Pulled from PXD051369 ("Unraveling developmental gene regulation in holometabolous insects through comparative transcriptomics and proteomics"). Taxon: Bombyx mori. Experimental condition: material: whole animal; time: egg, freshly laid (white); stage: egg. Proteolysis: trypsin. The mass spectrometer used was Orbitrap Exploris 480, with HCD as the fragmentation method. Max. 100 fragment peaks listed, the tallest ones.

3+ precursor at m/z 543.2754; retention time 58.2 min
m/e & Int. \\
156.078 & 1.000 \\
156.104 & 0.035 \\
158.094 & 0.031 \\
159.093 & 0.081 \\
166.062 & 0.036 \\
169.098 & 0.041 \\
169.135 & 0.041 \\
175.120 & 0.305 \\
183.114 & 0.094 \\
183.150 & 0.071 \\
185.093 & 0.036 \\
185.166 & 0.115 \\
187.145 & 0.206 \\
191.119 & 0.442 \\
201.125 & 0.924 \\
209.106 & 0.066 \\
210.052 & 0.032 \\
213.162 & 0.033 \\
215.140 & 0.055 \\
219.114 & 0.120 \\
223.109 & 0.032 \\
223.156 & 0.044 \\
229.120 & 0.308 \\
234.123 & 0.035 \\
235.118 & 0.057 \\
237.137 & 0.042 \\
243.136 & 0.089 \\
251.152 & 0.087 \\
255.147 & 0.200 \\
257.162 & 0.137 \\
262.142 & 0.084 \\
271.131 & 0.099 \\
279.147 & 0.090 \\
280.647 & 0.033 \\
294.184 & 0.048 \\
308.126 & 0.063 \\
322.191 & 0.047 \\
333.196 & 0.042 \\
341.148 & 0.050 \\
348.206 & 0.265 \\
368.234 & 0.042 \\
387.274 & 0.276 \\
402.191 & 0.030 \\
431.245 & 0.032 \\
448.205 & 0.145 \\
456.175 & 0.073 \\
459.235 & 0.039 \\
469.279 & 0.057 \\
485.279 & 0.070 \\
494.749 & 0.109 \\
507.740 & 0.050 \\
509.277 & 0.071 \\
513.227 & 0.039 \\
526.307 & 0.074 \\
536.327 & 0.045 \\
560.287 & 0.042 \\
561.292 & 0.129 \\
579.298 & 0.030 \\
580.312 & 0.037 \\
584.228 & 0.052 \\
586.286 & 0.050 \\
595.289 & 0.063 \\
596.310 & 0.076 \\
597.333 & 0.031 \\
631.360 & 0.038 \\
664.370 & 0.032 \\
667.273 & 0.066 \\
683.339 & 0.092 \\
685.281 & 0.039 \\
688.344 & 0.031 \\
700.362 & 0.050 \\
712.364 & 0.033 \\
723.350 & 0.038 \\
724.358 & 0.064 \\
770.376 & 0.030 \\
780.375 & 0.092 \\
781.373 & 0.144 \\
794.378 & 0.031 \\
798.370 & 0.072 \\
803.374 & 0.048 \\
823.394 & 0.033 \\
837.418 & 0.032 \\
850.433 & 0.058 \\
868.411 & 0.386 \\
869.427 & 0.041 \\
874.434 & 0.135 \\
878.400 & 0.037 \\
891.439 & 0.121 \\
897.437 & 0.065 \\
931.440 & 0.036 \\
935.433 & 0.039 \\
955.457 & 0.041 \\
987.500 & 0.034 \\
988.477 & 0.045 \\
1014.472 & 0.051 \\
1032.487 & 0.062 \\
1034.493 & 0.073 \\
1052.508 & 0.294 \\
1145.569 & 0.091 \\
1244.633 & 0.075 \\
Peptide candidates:
- VEPLHPDQDQTLVH [almost certain]
Mods: none
Precursor mass error: +2.6 ppm
Share of listed intensity explained: 39%
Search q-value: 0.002
Neutral mass: 1626.804 Da
Cleavage: one end was not made by the enzyme
Residues the ladder does not order: V1-E2, P3-L4, D7-Q8
What each peak is:
156.08: y1 +H
255.15: y2 +V
368.23: y3 +L
469.28: y4 +T
597.33: y5 +Q
712.36: y6 +D
955.46: y8 +DQ
1052.51: y9 +P
595.29: y10²⁺ +H
700.36: y12²⁺ +PL
229.12: b2 +VE
237.14: y2-H2O
580.31: y5-NH3
823.39: y7-NH3
1034.49: y9-H2O
586.29: y10-H2O²⁺
1014.47: b9-NH3
507.74: b9-NH3²⁺
201.13: a2
341.15: internal PDQ
348.21: internal PLH
456.18: internal PDQD
560.29: internal PLHPD
685.28: internal PDQDQT
688.34: internal PLHPDQ